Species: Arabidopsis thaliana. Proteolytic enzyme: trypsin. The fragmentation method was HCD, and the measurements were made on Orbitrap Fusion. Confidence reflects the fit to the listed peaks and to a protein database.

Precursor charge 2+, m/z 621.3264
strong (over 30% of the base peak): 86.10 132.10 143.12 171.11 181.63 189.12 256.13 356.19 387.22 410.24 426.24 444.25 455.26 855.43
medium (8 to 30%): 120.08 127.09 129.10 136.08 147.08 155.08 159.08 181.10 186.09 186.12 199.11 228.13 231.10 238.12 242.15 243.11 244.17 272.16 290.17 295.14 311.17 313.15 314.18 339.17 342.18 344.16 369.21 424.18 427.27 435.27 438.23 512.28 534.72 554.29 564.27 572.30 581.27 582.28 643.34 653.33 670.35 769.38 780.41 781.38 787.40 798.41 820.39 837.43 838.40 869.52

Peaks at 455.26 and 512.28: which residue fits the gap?
The gap equals 57.02 and corresponds to glycine (G), which has a residue mass of 57.02.

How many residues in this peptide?
Residue count: 14.

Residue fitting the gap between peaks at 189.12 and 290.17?
Peak-to-peak difference 101.05; matches threonine (T), residue mass 101.05.

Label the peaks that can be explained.
mz,ion
132.10,y1+
189.12,y2+
290.17,y3+
387.22,y4+
444.25,y5+
572.30,y6+
643.34,y7+
787.40,y9+
171.11,b2+
242.15,b3+
356.19,b4+
455.26,b5+
512.28,b6+
670.35,b8+
798.41,b9+
855.43,b10+
272.16,y3-H2O+
369.21,y4-H2O+
426.24,y5-H2O+
554.29,y6-H2O+
769.38,y9-H2O+
339.17,b4-NH3+
438.23,b5-NH3+
582.28,b7-NH3+
653.33,b8-NH3+
780.41,b9-H2O+
781.38,b9-NH3+
837.43,b10-H2O+
838.40,b10-NH3+
143.12,a2+
427.27,a5+
127.09,GP-CO internal
155.08,GP internal
159.08,SA internal
181.10,PT-H2O internal
186.09,AN internal
199.11,PT internal
238.12,GPT-H2O internal
243.11,GAN internal
256.13,GPT internal
313.15,GPTG internal
342.18,GANV internal
344.16,GSAQ internal
86.10,Imm-L/I

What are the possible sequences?
LGANVGSAQGPTGL (confidence 0.99)

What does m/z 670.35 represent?
The annotation at m/z 670.35 is b8+, which stands for the first 8 residues (LGANVGSA), charge 1+.

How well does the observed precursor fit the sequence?
From the calculated m/z, 621.3279, an error of -2.3 ppm follows.